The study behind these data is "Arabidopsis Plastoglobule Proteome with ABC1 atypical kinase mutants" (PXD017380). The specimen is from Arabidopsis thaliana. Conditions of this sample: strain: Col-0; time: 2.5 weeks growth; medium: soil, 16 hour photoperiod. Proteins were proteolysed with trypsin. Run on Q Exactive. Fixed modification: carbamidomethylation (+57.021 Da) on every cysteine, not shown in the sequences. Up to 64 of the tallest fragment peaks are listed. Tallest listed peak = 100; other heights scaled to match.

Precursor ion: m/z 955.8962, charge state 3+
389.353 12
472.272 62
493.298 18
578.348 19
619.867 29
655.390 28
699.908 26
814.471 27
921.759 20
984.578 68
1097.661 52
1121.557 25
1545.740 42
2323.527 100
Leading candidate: RPVATTVFLIGTAAALWLGIGATLPIDK [fairly high, 90%]
Modifications: none | Bonds covered: 7 of 27 | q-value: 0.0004 | From protein: Cytochrome b6-f complex subunit 4 (petD, P56774) | Residues: 126-153 | Species: Arabidopsis thaliana | Measured neutral mass: 2864.667 Da | Order taken from the database: R1-L9, I10-G11, T12-A14, A15-W17, G19-I20, G21-L24, P25-K28
Peak assignments: y4 472.272, y8 814.471, y10 +GI 984.578, y11 +L 1097.661, b9++ 493.298, b11++ +IG 578.348, b14++ +TAA 699.908, b12-H2O++ 619.867, b13-H2O++ 655.390